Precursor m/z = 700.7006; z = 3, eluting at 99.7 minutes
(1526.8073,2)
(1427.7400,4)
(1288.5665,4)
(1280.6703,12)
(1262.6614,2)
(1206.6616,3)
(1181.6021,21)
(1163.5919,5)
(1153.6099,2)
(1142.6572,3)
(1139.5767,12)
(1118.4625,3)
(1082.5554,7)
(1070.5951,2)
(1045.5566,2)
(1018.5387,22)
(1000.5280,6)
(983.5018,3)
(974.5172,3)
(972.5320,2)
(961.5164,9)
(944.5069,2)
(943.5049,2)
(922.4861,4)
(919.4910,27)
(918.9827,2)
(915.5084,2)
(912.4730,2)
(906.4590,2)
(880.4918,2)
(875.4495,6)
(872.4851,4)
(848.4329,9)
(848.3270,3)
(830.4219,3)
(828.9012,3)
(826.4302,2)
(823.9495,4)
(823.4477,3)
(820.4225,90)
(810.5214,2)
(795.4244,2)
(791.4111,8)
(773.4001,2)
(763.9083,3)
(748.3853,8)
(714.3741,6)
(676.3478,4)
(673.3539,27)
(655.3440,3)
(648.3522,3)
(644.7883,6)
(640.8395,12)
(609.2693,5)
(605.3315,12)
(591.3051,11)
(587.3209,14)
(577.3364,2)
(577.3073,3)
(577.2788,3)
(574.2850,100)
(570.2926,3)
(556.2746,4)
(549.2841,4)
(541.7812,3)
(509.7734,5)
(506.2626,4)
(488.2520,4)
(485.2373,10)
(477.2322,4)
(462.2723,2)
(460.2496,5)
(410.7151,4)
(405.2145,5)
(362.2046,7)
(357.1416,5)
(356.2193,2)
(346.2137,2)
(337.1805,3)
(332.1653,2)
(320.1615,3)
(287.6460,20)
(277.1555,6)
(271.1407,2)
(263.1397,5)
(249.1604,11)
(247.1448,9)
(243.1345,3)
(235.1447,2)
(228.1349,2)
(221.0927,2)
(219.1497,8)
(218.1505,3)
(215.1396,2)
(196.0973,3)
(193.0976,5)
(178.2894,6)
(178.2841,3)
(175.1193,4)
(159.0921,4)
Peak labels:
mz,ion
218.1505,y2
362.2046,y4
477.2322,y5
574.2850,y6
287.6460,y6^2
673.3539,y7
337.1805,y7^2
820.4225,y8
410.7151,y8^2
919.4910,y9
460.2496,y9^2
1082.5554,y10
541.7812,y10^2
1139.5767,y11
570.2926,y11^2
655.3440,y13^2
748.3853,y14^2
912.4730,y17^2
277.1555,b2
405.2145,b3
506.2626,b4
605.3315,b5
791.4111,b6
848.4329,b7
961.5164,b8
1018.5387,b9
1181.6021,b10
1280.6703,b11
1427.7400,b12
1526.8073,b13
556.2746,y6-H2O
488.2520,b4-H2O
587.3209,b5-H2O
773.4001,b6-H2O
830.4219,b7-H2O
943.5049,b8-H2O
1000.5280,b9-H2O
1163.5919,b10-H2O
1262.6614,b11-H2O
249.1604,a2
577.3364,a5
1153.6099,a10
193.0976,internal GY-CO
219.1497,internal VF-CO
221.0927,internal GY
228.1349,internal GLG
235.1447,internal YV-CO
247.1448,internal VF
263.1397,internal YV
320.1615,internal GYV
346.2137,internal VFV
357.1416,internal PDGS
485.2373,internal PDGSK
159.0921,immonium W
944.5069,b8-H2O 13C
Match: YIQTVWGLGYVFVPDGSKA
Probability: 0.99
Precursor mass error: +3.4 ppm
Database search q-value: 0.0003
Neutral mass: 2099.080 Da
Order not fixed by the main ion series: Y1-I2, G16-S17, K18-A19

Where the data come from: The sample derives from Escherichia coli. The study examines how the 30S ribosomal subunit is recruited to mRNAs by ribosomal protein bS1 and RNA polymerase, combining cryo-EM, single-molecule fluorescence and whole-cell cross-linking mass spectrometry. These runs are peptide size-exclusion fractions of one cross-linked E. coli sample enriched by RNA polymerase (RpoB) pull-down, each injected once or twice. Experimental condition: fraction: peptide SEC fraction 10. Proteins were proteolysed with trypsin. Measured on Orbitrap Fusion Lumos (HCD).